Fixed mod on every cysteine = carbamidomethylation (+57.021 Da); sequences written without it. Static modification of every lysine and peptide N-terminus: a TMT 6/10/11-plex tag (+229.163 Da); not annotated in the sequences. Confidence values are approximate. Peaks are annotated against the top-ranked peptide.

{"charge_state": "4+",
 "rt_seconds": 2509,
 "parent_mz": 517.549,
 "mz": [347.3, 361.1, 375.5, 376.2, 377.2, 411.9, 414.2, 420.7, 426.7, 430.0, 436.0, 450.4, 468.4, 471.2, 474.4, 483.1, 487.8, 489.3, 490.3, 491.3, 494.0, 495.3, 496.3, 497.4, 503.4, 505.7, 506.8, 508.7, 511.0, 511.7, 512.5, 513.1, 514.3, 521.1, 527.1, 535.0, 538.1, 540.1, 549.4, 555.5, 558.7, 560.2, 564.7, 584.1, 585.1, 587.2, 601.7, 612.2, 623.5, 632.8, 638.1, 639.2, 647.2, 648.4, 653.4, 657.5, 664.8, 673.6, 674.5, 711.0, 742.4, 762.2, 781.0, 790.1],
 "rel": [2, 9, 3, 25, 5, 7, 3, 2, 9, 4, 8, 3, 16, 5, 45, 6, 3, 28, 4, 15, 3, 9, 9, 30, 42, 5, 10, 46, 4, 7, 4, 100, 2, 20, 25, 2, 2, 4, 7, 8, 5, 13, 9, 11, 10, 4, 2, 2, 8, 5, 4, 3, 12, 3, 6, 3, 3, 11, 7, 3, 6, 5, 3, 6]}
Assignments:
ion	m/z
y1+	376.2
y2+	489.3
y3+	560.2
y4+	647.2
y9++	623.5
y11+++	495.3
b3+	584.1
b9+++	436.0
b10+++	474.4
b11+++	503.4
b13+++ or y13-H2O+++	564.7
parent-H2O++++	513.1
y1+ isotope	377.2
y2+ isotope	490.3
y4+ isotope	648.4
Peptide candidates:
1. QLIHTFQAHDSAIK	99%
Chemical formula: C88[13C]8H153N23[15N]2O25 | Monoisotopic mass: 2066.1679 Da | Explained intensity: 47% | Source protein: DmX-like protein 2 (Dmxl2, Q8BPN8) | Position in protein: 2929-2942

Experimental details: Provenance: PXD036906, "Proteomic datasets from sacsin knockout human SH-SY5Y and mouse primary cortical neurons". The sample originates from Mus musculus. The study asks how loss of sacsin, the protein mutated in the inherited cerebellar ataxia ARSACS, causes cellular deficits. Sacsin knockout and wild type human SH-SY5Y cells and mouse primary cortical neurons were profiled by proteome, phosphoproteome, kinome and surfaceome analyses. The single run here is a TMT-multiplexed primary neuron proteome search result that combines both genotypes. Protein cleavage by trypsin. The method of fragmentation was CID. Fragments were measured at unit resolution, so match them within 0.5 m/z.